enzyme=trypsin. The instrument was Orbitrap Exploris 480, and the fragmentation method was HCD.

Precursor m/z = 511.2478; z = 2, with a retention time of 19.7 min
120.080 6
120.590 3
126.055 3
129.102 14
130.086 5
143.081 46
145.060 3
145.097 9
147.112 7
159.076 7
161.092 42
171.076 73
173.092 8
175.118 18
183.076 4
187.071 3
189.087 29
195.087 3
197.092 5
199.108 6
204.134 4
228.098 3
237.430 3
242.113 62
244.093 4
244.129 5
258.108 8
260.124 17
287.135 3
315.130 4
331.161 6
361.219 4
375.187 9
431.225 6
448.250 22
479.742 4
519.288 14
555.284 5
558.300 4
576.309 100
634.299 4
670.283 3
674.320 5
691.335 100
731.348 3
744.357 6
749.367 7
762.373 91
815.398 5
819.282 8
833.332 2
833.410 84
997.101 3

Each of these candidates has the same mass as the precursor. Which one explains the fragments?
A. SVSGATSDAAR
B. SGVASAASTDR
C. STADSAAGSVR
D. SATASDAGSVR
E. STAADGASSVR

Option E, STAADGASSVR. For the b and y ions, the match counts are 3 for A, 3 for B, 6 for C, 7 for D and 11 for E.

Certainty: firm, 99%
Labelled peaks:
143.08,AA internal
145.10,TA-CO internal
159.08,AS internal
161.09,a2
171.08,b2-H2O
173.09,TA internal
175.12,y1
187.07,AD internal
189.09,b2
242.11,b3-H2O
244.09,ADG internal
244.13,TAA internal
258.11,AAD internal
260.12,b3
315.13,AADG internal
331.16,b4
361.22,y3
431.23,y4-NH3
448.25,y4
519.29,y5
558.30,y6-H2O
576.31,y6
691.34,y7
744.36,y8-H2O
762.37,y8
815.40,y9-H2O
833.41,y9